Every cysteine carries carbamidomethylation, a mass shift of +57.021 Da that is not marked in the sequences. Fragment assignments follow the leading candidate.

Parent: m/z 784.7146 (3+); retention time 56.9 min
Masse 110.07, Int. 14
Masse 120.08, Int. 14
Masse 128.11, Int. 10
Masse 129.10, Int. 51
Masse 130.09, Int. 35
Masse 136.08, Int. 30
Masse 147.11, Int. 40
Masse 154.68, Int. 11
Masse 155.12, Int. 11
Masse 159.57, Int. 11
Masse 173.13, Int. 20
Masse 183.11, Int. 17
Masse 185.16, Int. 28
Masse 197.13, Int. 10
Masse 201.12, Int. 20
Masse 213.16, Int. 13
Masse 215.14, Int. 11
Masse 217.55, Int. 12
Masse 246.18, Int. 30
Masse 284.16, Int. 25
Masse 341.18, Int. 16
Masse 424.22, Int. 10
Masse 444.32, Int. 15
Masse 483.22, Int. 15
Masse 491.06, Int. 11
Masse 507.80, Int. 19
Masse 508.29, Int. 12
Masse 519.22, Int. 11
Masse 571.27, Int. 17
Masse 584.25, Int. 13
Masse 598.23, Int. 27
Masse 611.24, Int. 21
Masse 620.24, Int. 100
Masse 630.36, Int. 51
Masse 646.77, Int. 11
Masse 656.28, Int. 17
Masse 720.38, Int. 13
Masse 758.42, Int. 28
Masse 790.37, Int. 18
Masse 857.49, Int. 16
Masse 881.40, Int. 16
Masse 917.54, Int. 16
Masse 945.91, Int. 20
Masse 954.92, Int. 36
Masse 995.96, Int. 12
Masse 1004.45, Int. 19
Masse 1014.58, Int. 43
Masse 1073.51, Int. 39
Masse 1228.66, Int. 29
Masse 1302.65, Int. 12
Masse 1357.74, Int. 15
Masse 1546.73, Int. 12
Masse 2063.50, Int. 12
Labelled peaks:
147.11: y1
246.18: y2
173.13: y3^2
444.32: y4
917.54: y9
1014.58: y10
507.80: y10^2
1228.66: y12
201.12: b2
519.22: b10^2
620.24: b12^2
954.92: b19^2
1004.45: b20^2
129.10: y1-18
130.09: y1-17
183.11: b2-18
284.16: b3-18
611.24: b12-18^2
881.40: b18-18^2
945.91: b19-18^2
197.13: internal VP
341.18: internal VPSG
571.27: internal PSGVTE
110.07: imm. H
Interpretation: VTTVASHTSDSDVPSGVTEVVVK with a potassium ion in place of a proton (+37.956 Da); the site is not settled
Confidence: about even, 40%
Other candidates: n/a
Measured neutral mass: 2351.122 Da

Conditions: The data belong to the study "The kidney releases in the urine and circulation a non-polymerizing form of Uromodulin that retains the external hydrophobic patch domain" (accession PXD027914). The biological material was derived from Homo sapiens. The sample: material: urine; method: Orbitrap Exploris 480, FAIMS 3 compensation voltages, 180 min gradient. Enzyme used for proteolysis: trypsin. Peptide fragmentation: HCD.